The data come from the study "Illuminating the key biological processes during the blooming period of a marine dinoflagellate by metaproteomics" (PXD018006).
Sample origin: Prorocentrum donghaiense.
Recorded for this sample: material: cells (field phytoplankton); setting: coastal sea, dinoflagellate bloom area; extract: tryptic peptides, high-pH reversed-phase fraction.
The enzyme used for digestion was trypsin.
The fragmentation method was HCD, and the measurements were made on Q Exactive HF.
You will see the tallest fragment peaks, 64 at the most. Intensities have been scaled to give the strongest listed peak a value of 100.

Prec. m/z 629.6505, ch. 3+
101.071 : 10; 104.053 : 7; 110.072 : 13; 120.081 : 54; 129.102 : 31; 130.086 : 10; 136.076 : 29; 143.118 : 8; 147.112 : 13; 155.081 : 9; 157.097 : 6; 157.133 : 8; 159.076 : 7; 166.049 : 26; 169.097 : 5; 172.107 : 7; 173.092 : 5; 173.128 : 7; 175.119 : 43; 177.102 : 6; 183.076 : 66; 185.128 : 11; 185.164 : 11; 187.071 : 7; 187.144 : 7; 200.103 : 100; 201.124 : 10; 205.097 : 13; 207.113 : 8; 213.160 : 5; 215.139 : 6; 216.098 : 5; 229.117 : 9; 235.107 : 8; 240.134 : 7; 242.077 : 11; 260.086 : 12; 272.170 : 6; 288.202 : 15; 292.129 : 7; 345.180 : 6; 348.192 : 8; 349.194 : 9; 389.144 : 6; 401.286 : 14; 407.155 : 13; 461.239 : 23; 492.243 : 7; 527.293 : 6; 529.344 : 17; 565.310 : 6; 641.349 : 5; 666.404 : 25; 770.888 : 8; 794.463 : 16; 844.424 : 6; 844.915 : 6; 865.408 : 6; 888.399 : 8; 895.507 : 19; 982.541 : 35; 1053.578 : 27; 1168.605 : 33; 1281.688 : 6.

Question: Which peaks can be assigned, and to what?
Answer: 175.119 is y1, 288.202 is y2, 401.286 is y3, 529.344 is y4, 666.404 is y5, 794.463 is y6, 895.507 is y7, 982.541 is y8, 1053.578 is y9, 527.293 is y9++, 1168.605 is y10, 1281.688 is y11, 641.349 is y11++, 770.888 is y14++, 844.424 is y15++, 200.103 is b2, 183.076 is b2-NH3, 172.107 is a2, 159.076 is AS internal, 177.102 is FG-CO internal, 187.071 is DA internal, 201.124 is DL-CO internal, 205.097 is FG internal, 229.117 is DL internal, 242.077 is GSD-H2O internal, 260.086 is GSD internal, 292.129 is FGS internal, 407.155 is FGSD internal, 101.071 is imm Q, 110.072 is imm H, 120.081 is imm F

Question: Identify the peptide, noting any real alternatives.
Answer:
#1 AQFGSDLDASTQHQLLR	confident, 99%

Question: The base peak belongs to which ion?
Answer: The peak at m/z 200.103 is assigned to b2, which represents the first 2 residues (AQ), charge 1+.

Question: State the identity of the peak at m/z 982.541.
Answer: m/z 982.541: y8, the last 8 residues (STQHQLLR), charge 1+.